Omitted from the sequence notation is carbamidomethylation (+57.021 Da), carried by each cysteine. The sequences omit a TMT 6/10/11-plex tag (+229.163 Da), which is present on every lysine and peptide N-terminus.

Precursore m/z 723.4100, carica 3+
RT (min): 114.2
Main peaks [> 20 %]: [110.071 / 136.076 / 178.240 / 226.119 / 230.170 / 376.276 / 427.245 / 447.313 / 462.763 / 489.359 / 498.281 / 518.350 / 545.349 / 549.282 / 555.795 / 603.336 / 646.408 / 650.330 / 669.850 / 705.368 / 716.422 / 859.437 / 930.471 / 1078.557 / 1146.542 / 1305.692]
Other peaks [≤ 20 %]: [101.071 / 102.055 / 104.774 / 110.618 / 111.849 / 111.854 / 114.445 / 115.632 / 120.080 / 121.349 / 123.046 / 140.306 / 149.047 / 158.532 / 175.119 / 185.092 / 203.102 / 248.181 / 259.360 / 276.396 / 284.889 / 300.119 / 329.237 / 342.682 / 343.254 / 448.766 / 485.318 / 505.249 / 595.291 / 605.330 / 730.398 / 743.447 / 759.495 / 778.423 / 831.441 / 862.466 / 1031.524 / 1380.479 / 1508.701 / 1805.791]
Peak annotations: y1 +K (376.276), y2 +A (447.313), y3 +A (518.350), y4 +Q (646.408), y5 +L (759.495), b3 +ELM (603.336), b4 +L (716.422), b5++ +H (427.245), b6++ +A (462.763), b7++ +A (498.281), b8++ +D (555.795), b9++ +V (605.330), b10++ +E (669.850), b11++ +A (705.368), imm. Q (101.071), imm. E (102.055), imm. H (110.071), whole tag (230.170)
Likeliest peptide: ELMLHAADVEALQAAK (high)
Modifications: only the fixed ones | Monoisotopic mass: 2167.2077 Da | Mass error: +0.2 ppm | Protein: Nucleoprotein TPR (TPR, A0ABI7WAT2) | Location: 1221-1236 | Protein's organism: Felis catus | Precursor neutral mass: 2167.208 Da

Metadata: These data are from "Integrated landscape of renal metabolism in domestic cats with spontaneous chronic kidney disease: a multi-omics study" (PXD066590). Sampled organism(s): Felis catus. The sample: material: kidney medulla. Enzyme used for proteolysis: trypsin. The instrument in this experiment was Orbitrap Fusion Lumos.